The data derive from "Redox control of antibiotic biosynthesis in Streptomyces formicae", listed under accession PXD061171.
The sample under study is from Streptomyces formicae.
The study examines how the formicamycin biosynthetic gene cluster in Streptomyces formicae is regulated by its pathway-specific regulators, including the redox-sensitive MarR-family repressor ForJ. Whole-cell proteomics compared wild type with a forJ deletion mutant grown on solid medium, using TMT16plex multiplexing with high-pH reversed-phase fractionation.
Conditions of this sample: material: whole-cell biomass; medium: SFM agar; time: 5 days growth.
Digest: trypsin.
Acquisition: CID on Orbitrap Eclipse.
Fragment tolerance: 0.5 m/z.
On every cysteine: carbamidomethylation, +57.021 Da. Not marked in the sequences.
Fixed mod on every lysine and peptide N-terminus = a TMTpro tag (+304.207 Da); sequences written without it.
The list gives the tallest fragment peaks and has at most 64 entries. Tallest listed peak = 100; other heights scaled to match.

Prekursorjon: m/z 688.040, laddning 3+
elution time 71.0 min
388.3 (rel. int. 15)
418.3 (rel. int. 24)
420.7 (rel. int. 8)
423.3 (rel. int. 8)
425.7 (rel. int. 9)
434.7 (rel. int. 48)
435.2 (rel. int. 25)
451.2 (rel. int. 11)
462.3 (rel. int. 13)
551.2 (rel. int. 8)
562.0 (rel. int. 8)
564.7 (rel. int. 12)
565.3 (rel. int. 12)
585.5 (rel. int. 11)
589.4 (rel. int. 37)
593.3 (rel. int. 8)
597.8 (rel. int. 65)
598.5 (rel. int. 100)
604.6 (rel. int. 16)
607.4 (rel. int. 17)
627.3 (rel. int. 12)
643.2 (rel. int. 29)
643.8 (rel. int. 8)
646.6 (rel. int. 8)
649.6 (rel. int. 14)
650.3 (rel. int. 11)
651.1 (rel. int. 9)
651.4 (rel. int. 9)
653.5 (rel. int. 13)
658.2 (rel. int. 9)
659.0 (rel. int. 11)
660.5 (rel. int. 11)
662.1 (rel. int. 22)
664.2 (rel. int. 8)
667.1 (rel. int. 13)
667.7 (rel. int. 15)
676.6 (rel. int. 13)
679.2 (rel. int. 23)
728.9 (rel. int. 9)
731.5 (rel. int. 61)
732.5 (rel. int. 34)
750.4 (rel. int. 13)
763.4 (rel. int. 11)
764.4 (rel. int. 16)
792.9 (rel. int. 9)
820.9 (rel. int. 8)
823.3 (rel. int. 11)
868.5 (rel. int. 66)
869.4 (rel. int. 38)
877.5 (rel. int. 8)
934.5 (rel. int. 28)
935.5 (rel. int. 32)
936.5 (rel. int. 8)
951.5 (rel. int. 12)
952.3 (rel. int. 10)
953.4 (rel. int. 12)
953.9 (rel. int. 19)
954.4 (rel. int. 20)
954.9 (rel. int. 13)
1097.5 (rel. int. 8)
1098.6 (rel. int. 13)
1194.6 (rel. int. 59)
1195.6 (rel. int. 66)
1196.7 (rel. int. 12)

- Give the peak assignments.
  423.3 -> y(3) +FTR; 607.4 -> y(5) +AI; 763.4 -> y(7) +GV; 877.5 -> y(8) +N; 934.5 -> y(9) +G; 1097.5 -> y(10) +Y; 1194.6 -> y(11) +P; 597.8 -> y(11)++; 823.3 -> y(15)++; 418.3 -> b(1) +L; 868.5 -> b(5); 434.7 -> b(5)++; 593.3 -> b(8)++ +PYG; 650.3 -> b(9)++ +N; 820.9 -> b(13)++; 935.5 -> b(15)-H2O++; 869.4 -> b(5) 13C

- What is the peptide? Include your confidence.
  1. LPSEHPYGNGVAIFTR | 99%

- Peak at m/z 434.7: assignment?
  It is b(5)++ at m/z 434.7: the first 5 residues (LPSEH), charge 2+.

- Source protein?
  methylmalonate-semialdehyde dehydrogenase (CoA acylating) (KY5_7614, A0A291QM61), residues 404 to 419.

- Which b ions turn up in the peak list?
  b1, b5, b8, b9 and b13.

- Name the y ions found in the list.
  y3, y5, y7, y8, y9, y10, y11 and y15.